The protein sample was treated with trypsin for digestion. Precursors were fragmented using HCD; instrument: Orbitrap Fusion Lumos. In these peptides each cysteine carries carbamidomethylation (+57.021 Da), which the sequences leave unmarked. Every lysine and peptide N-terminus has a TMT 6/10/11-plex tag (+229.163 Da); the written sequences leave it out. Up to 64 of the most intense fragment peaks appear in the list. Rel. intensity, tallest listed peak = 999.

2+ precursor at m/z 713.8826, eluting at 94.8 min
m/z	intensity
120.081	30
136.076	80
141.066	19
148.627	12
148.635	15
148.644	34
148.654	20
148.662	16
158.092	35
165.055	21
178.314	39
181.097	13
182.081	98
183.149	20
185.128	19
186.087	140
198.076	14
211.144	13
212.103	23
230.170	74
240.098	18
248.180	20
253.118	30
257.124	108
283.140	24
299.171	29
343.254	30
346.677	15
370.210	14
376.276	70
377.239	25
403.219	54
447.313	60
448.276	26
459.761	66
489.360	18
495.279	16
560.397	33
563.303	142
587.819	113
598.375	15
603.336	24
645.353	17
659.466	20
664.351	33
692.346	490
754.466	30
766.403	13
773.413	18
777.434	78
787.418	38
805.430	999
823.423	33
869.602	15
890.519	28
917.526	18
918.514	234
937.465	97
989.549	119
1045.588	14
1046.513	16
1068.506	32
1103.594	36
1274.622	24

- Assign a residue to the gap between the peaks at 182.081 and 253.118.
  The spacing comes out at 71.037. That corresponds to alanine (A), residue mass 71.037.

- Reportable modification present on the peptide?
  No.

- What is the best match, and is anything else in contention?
  FADELIANAAY
Confidence: probable, 90%
Alternatives: none found

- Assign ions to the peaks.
  182.08 = y1, 253.12 = y2, 377.24 = b1, 448.28 = b2, 563.30 = b3, 692.35 = b4, 805.43 = b5, 918.51 = b6, 989.55 = b7, 1103.59 = b8, 787.42 = b5-H2O, 664.35 = a4, 777.43 = a5, 890.52 = a6, 158.09 = int(AN-CO), 185.13 = int(IA), 186.09 = int(AN), 257.12 = int(ANA), 299.17 = int(IAN), 370.21 = int(IANA), 120.08 = imm F, 136.08 = imm Y, 230.17 = tag ion

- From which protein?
  Fructose-bisphosphate aldolase 6, cytosolic (FBA6, Q9SJQ9), residues 8 to 18; number of other genes with the same peptide: 2.

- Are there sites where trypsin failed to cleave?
  No.

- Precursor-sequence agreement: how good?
  The m/z should be 713.8744 in theory, so the error is +11.5 ppm.

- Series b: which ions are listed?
  b1, b2, b3, b4, b5, b6, b7 and b8.